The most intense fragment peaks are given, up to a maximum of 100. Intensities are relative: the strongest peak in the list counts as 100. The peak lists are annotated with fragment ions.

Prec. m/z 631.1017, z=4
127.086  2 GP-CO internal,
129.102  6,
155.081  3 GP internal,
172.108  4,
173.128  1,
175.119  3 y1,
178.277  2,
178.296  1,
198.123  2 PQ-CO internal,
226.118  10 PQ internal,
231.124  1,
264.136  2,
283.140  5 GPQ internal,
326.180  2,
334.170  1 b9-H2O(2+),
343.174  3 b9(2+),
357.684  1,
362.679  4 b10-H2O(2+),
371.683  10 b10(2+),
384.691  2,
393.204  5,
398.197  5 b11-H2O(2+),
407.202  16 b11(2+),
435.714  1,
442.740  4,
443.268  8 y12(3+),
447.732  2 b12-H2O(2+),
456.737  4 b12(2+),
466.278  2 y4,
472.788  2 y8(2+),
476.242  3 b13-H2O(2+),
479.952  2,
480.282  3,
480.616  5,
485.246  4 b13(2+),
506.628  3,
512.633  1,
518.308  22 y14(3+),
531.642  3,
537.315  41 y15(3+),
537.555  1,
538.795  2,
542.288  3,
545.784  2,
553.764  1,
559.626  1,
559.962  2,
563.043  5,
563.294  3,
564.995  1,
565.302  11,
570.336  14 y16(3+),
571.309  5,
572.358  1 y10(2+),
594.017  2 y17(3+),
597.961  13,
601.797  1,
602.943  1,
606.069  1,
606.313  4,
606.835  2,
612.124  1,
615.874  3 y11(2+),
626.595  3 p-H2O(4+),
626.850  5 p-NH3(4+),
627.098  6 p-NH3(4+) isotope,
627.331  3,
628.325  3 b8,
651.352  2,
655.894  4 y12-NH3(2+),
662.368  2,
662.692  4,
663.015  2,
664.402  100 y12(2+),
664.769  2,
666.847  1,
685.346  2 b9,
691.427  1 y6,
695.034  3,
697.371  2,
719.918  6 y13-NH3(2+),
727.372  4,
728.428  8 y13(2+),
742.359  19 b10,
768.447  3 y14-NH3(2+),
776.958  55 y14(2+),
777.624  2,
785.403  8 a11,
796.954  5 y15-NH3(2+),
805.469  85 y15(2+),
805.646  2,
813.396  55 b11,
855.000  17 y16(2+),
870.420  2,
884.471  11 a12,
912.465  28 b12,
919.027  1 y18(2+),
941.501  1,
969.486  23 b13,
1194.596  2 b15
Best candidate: TRAGAGGGGGAVGPQPSAKPRPKPPPR (99%)
Chemical formula: C108H181N39O31
Precursor mass error: -0.3 ppm
Matched intensity: 82%
Backbone bonds with an ion: 14 of 26
Organism: Mus musculus
Measured neutral mass: 2520.378 Da
Order taken from the database: T1-G8, A18-K19, P20-R21, P22-K23

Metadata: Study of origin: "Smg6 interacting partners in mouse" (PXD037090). Organism: Mus musculus. Sample conditions: material: chromatoid body from testis; genotype: control (Smg6 floxed, Ngn3-Cre negative); extract: DDX4 immunoprecipitation (chromatoid body isolation). The proteins underwent trypsin digestion. Mass spectrometer: LTQ Orbitrap Elite. Fragmentation method: HCD.